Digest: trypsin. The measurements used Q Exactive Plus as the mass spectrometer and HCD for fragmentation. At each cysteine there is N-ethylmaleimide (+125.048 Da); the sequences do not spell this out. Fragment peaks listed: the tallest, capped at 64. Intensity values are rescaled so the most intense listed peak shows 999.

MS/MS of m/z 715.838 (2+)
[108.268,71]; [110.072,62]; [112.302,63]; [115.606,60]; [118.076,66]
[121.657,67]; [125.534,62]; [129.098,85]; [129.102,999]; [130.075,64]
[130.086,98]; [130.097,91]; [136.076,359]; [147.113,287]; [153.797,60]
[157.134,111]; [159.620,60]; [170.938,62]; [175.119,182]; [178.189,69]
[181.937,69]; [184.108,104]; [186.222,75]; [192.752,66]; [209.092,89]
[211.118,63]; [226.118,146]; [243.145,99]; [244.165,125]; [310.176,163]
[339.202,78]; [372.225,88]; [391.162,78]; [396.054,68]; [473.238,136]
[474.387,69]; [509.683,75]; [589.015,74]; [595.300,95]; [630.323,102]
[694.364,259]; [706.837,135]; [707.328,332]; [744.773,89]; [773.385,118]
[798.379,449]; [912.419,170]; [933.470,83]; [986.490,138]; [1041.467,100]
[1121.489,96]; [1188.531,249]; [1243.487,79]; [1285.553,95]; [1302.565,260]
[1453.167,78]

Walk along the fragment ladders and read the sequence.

The precursor is at m/z 715.838, its charge is 2+, and its neutral mass is 1429.661 Da.

y series, C-terminal end first, starting from the mass of water plus a proton (19.018):
y1 147.113: +128.095 = K
y2 310.176: +163.063 = Y
y3 473.238: +163.062 = Y
y? 798.379: +325.141 = an unread stretch
y? 912.419: +114.040 = N
y? 1041.467: +129.048 = E
y? 1188.531: +147.064 = F
y? 1302.565: +114.034 = N
Beyond the last y ion, up to the whole peptide (MH+): 128.10 = K

The b ladder begins at 1.007 (a proton) and is read from the N-terminus:
b2 243.145: +242.138 = a gap that fits E + L/I, or K + N (order open)
b? 1121.489: +878.344 = an unread stretch
Beyond the last b ion, up to the whole peptide (MH+, less water): 291.17 = a gap that fits K + Y (order open)

So far the sequence reads KNFEN<gap 325.141>YYK, with masses in place of the unread parts.

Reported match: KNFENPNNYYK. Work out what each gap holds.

325.141 = PNN (calculated 325.139)
The peptide's calculated mass is 1429.663 Da.

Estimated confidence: secure, 99%
What each peak is:
129.102: y1-18
130.086: y1-17
136.076: imm Y
147.113: y1
226.118: b2-17
243.145: b2
310.176: y2
391.162: int. NFE
473.238: y3
706.837: p-18^2
707.328: p-17^2
798.379: y6
912.419: y7
1041.467: y8
1121.489: b9
1188.531: y9
1285.553: y10-17
1302.565: y10